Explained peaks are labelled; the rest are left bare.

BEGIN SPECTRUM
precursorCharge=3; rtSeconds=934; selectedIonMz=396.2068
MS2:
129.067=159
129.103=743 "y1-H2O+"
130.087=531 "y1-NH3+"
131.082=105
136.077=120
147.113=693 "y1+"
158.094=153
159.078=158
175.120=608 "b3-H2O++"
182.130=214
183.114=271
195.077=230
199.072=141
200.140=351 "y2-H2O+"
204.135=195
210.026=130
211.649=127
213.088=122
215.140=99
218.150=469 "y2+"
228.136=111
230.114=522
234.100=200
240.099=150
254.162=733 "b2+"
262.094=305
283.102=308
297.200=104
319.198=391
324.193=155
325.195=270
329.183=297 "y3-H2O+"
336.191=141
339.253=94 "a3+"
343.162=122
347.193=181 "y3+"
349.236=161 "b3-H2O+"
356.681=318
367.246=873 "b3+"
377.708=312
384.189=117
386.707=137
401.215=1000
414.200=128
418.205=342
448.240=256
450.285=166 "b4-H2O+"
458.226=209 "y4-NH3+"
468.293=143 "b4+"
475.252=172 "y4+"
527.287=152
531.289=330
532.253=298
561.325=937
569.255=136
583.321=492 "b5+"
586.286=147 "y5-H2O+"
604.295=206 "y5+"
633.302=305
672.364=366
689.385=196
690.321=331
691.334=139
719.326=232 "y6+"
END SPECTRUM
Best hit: RPLTDEQEAK, secure
Modifications: none | Chemical formula: C49H83N15O19 | Calculated mass: 1185.5990 Da | Precursor mass error: -0.3 ppm | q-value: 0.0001 | From protein: hexokinase (CHLRE_02g117500v5, A8JGU7) | Residues: 25-34 | Taxon: Chlamydomonas reinhardtii | Order taken from the database: R1-P2

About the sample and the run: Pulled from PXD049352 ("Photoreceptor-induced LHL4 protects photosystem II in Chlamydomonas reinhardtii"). Organism of origin: Chlamydomonas reinhardtii. Protease: trypsin. The data come from Orbitrap Exploris 480.